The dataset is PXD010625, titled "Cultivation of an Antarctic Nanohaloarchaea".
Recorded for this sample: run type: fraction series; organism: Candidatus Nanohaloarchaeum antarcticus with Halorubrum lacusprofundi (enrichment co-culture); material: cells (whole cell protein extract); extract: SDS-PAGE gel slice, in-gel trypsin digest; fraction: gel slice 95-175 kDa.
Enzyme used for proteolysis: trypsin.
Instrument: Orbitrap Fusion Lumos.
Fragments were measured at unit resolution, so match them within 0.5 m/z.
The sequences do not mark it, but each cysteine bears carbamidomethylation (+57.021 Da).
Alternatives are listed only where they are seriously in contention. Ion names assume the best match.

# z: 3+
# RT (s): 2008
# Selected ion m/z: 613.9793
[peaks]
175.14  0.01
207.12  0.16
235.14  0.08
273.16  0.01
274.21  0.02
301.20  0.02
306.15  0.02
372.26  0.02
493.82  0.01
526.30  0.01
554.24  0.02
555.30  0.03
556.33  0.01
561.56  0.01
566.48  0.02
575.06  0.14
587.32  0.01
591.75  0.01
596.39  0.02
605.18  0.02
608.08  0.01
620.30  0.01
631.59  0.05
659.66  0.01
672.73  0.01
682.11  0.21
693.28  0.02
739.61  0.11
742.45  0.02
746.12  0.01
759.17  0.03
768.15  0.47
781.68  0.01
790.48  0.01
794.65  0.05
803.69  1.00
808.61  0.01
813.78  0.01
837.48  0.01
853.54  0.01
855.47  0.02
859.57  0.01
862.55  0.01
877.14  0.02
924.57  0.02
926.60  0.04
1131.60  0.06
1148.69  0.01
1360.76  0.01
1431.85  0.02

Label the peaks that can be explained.
y9++ (575.06), y10++ +L (631.59), y11++ +T (682.11), y12++ +D (739.61), y13++ +G (768.15), y14++ +A (803.69), b2 +SF (235.14), y9-NH3 (1131.60), y13-H2O++ (759.17), y14-H2O++ (794.65), a2 (207.12)

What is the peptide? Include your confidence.
SFAGDTLPTTFREIER - 99%